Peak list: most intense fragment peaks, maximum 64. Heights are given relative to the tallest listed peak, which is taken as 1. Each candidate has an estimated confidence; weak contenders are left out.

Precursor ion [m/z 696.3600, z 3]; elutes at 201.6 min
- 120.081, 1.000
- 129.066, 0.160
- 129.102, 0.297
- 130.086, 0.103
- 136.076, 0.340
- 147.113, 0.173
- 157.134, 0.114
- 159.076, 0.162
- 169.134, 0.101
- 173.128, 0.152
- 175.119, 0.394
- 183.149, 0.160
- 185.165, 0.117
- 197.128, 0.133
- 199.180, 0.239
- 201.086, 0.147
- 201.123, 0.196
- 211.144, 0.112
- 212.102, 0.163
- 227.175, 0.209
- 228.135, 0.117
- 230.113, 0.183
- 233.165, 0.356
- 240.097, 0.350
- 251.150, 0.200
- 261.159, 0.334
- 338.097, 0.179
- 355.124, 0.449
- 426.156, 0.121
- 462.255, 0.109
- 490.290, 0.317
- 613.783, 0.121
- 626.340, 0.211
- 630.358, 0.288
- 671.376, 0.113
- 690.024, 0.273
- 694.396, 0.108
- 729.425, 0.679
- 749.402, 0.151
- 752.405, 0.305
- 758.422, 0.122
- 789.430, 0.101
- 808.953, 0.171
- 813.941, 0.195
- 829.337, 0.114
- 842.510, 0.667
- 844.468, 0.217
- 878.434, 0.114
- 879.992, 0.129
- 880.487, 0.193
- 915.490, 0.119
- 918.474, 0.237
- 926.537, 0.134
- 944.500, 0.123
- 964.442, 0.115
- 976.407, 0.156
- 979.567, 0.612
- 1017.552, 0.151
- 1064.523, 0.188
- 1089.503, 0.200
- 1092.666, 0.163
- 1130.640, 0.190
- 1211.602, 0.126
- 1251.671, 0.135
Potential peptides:
1. QQDAQEFFLHLVNLVER via the M+1 peak, 90%
Mods: none; Calculated mass: 2085.0643 Da; Source protein: Ubiquitin carboxyl-terminal hydrolase 13 (USP13, Q92995); Protein's organism: Homo sapiens; Precursor neutral mass: 2086.058 Da (M+1 peak); Residues whose order the peaks leave open: D3-Q5, E6-F8, N13-E16
Fragment matches: 175.119 [y1], 630.358 [y5], 729.425 [y6], 842.510 [y7], 979.567 [y8], 490.290 [y8^2], 1092.666 [y9], 758.422 [y12^2], 915.490 [y15^2], 813.941 [y13-NH3^2], 240.097 [b2-NH3], 355.124 [b3-NH3], 426.156 [b4-NH3], 976.407 [b8-H2O], 1089.503 [b9-H2O], 613.783 [b10-H2O^2], 690.024 [p-H2O^3], 228.135 [int. NL], 233.165 [int. FL-CO], 251.150 [int. LH], 261.159 [int. FL], 120.081 [immonium F]

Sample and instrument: The sample was sourced from Homo sapiens. Recorded for this sample: run type: fraction series; strain: HEK293; material: cells; dose: 250 µg peptide; fraction: 03. The protease here was trypsin. Fragmentation used: HCD.